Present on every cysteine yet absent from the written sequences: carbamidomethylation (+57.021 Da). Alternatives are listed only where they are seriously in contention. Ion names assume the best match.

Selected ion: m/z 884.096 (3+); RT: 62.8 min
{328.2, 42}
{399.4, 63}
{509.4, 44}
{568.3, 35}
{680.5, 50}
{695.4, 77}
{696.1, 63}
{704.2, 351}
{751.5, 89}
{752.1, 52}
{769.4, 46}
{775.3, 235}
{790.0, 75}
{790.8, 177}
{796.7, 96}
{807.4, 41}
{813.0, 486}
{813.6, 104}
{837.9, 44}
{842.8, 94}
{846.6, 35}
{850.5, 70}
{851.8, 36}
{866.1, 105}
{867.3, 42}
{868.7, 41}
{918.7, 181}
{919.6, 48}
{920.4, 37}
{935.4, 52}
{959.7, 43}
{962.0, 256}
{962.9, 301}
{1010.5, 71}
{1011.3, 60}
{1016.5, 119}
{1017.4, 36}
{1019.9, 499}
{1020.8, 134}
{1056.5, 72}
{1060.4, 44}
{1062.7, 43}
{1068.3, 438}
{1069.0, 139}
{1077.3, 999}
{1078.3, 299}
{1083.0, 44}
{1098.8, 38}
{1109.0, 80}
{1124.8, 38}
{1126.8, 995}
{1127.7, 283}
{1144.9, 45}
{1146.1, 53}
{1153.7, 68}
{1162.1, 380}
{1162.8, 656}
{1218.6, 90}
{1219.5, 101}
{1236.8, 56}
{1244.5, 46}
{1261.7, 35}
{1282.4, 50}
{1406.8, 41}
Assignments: 695.4 y(6), 796.7 y(7) +T, 1016.5 y(9) +GY, 1406.8 y(12) +FKD, 704.2 y(12)^2+, 790.0 y(14)^2+ +GD, 918.7 y(17)^2+ +SGI, 962.0 y(18)^2+ +S, 1019.9 y(19)^2+ +D, 1077.3 y(20)^2+ +D, 1126.8 y(21)^2+ +V, 1162.1 y(22)^2+ +A, 775.3 y(22)^3+, 1218.6 y(23)^2+ +I, 813.0 y(23)^3+, 328.2 b(3) +VDI, 399.4 b(4) +A, 1244.5 b(13), 866.1 y(16)-H2O^2+, 751.5 b(15)-H2O^2+ or y(21)^3+, 1017.4 y(9) M+1
Suggested sequence: VDIAVDDSSGIGDFKDGYTSGTFRK
Conf.: 0.99
Not ruled out: none close
Intensity explained: 55%
Bonds covered: 12 of 24
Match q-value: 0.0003
Order not fixed by the main ion series: V1-D2, S9-I11, G12-D13, F14-D16, G17-Y18, S20-K25

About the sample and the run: The sample: material: root nodule bacteroids. Enzymatic digestion was performed using trypsin. Instrument: LTQ Orbitrap, CID. Fragment masses are of low resolution, good to about 0.5 m/z.